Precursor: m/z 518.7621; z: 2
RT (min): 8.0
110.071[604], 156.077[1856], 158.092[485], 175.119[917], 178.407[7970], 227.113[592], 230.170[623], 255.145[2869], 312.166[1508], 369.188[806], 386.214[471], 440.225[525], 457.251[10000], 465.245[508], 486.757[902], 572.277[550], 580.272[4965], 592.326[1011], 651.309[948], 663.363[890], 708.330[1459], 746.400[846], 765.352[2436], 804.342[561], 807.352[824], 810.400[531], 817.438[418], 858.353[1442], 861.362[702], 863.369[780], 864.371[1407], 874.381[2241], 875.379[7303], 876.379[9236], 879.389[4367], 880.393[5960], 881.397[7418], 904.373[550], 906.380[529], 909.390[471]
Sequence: [TMTpro]-C[Carbamidomethyl]DAGGPR [99%]
Mods: a TMTpro tag on the N-terminus and carbamidomethylation on C1
Elemental formula: C35[13C]7H70N12[15N]2O14S
Theoretical neutral mass: 1035.5092 Da
Share of listed intensity explained: 32%
Peak annotations: 158.092 = y1-NH3, 175.119 = y1, 255.145 = y2-NH3, 312.166 = y3-NH3, 369.188 = y4-NH3, 386.214 = y4, 440.225 = y5-NH3, 457.251 = y5, 465.245 = b1, 572.277 = y6, 580.272 = b2, 651.309 = b3, 708.330 = b4, 765.352 = b5

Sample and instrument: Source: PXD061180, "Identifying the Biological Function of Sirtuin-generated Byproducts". The sample comes from Homo sapiens. Sample details: strain: HCT116; material: cell lysate; extract: soluble fraction after 48-58 °C heat gradient; multiplexed treatments: water control, O-acetyl-ADP-ribose, ADP-ribose, nicotinamide, NAD, AMP (1 mM each). The proteins were cleaved with trypsin. Instrument: Orbitrap Fusion Lumos; fragmentation: HCD.